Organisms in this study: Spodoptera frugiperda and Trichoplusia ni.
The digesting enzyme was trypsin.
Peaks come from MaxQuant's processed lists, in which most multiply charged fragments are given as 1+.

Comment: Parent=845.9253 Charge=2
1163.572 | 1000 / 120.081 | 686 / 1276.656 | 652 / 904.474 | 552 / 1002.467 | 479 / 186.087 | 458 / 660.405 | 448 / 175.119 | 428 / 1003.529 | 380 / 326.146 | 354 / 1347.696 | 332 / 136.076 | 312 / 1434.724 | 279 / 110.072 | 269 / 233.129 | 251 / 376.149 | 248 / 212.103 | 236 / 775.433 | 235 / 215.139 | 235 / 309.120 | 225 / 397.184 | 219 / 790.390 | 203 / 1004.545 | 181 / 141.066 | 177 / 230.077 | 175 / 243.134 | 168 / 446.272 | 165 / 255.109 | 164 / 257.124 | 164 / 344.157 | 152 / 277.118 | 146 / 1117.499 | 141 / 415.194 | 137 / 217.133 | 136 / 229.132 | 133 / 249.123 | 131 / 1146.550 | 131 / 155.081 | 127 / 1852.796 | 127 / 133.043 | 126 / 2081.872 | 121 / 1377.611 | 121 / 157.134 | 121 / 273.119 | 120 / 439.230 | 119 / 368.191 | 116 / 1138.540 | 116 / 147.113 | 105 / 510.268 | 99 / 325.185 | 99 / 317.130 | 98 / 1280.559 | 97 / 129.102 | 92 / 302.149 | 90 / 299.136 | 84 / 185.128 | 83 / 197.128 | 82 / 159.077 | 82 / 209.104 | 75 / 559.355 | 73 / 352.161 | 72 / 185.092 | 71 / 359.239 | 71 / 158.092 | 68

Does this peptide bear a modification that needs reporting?
Yes, it has carbamidomethylation on C8.

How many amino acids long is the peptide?
Residues: 17.

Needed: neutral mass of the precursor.
A neutral mass of 1689.836 Da follows from (m/z − 1.00728) × 2.

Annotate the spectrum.
133.043  immonium C(cam)
141.066  int. AS-H2O
157.134  int. AL-CO
158.092  a3
159.077  int. AS
175.119  y1
185.128  int. AL
186.087  b3
197.128  int. TL-H2O
215.139  int. TL
257.124  b4
326.146  b5-H2O
344.157  b5
359.239  y3
397.184  b6-H2O
415.194  b6
446.272  y4
510.268  b7-H2O
559.355  y5
660.405  y6
775.433  y7
904.474  y8
1146.550  y10-NH3
1163.572  y10
1276.656  y11
1347.696  y12
1434.724  y13

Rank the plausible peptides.
1) GGAASALC(cam)VEDTLSALR	confident